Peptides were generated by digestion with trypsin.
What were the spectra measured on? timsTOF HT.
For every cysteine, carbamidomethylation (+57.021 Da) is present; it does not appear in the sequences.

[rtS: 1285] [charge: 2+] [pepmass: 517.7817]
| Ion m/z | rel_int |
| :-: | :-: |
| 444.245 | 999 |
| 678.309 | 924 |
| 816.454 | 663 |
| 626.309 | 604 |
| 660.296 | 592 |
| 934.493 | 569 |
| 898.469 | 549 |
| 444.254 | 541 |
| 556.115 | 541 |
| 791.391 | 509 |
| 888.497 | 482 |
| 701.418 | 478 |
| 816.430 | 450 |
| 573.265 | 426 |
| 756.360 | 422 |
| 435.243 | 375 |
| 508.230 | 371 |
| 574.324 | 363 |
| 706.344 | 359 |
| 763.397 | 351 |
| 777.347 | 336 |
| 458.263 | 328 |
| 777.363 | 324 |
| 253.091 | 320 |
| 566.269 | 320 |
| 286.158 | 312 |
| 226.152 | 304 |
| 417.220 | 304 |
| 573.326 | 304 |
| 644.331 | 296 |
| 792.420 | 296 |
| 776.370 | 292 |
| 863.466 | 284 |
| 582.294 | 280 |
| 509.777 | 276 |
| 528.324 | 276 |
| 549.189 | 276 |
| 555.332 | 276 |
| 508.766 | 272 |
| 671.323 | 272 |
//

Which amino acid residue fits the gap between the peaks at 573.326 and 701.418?
The peaks are 128.092 apart, matching lysine (K) with residue mass 128.095.

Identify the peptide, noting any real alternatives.
FADKESLPK 99%

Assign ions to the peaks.
y8^2+ 444.245; b6 678.309; y7 816.454; b6-H2O 660.296; b7 791.391; y6 701.418; b5-H2O 573.265; y8-H2O^2+ 435.243; a7 763.397; internal-KESL 458.263; y5 573.326

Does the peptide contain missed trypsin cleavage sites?
Uncut after K4; total 1.

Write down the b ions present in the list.
b6 and b7.

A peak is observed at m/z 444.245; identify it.
The identity of the m/z 444.245 peak is y8^2+: the last 8 residues (ADKESLPK), charge 2+.

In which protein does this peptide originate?
Class I SAM-dependent methyltransferase (D1632_03440, A0A3M7LFZ7), residues 172 to 180 (not unique: other genes encoding it, 1).